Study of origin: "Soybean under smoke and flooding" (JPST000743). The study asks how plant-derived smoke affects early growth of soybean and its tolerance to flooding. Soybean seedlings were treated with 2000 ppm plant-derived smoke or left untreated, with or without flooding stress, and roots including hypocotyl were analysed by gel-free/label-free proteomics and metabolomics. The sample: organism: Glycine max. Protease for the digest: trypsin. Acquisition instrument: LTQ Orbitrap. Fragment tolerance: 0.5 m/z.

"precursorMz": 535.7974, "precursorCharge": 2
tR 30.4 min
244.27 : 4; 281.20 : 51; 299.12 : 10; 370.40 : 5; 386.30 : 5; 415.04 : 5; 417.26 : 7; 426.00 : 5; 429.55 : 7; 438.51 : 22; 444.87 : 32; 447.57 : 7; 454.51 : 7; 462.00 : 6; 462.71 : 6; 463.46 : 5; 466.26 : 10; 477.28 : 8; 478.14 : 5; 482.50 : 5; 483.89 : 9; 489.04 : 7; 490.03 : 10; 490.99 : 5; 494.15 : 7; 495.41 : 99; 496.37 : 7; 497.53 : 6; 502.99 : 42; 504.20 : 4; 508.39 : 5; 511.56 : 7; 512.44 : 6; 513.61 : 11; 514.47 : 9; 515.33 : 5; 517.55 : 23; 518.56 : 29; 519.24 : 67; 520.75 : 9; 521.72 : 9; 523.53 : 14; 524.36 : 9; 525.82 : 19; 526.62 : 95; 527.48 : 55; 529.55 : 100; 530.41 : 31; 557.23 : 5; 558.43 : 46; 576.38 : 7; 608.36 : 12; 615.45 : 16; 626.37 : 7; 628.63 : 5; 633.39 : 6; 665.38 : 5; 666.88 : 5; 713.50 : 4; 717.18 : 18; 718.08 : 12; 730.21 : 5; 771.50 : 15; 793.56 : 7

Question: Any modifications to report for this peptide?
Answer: The answer is no.

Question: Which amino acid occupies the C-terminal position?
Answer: Lysine, symbol K.

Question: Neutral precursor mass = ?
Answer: That works out to 1069.580 Da: (m/z − 1.00728) × 2.

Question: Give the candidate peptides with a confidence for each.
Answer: EGIYLGPPPK, 0.99

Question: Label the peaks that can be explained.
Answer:
244.27 y2
438.51 y4
495.41 y5
608.36 y6
771.50 y7
576.38 b5
633.39 b6
558.43 b5-H2O
615.45 b6-H2O
526.62 precursor-H2O++
496.37 y5 isotope

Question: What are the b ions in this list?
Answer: b5 and b6.

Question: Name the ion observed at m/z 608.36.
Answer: m/z 608.36: y6, the last 6 residues (LGPPPK), charge 1+.

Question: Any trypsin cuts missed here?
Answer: Missed sites: 0.